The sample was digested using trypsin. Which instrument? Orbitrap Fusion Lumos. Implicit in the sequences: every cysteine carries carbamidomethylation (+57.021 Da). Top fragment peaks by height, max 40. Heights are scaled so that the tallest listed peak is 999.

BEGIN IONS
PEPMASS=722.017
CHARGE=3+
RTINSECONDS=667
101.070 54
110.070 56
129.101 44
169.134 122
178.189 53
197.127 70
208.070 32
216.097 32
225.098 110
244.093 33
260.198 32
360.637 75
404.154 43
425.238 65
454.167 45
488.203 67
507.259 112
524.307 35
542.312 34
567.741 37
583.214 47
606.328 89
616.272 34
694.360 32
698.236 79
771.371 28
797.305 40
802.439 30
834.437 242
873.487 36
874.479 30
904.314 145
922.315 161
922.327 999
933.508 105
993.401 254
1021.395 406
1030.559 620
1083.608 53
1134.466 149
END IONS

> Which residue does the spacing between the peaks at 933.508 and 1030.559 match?
A gap of 97.051 fits proline (P), residue mass 97.053.

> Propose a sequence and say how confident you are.
SHNDEHSDVLPVLDVCSLK [near certain, 99%]

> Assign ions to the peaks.
y2 = 260.198 | y4 = 507.259 | y5 = 606.328 | y7 = 834.437 | y8 = 933.508 | y9 = 1030.559 | b2 = 225.098 | b4 = 454.167 | b5 = 583.214 | b6^2 = 360.637 | b7^2 = 404.154 | b8 = 922.327 | b9 = 1021.395 | b10^2 = 567.741 | b11^2 = 616.272 | y1-H2O = 129.101 | b8-H2O = 904.314 | a9 = 993.401 | internal PV-CO = 169.134 | internal PV = 197.127 | internal DVLP = 425.238 | internal PVLDV = 524.307 | H immonium = 110.070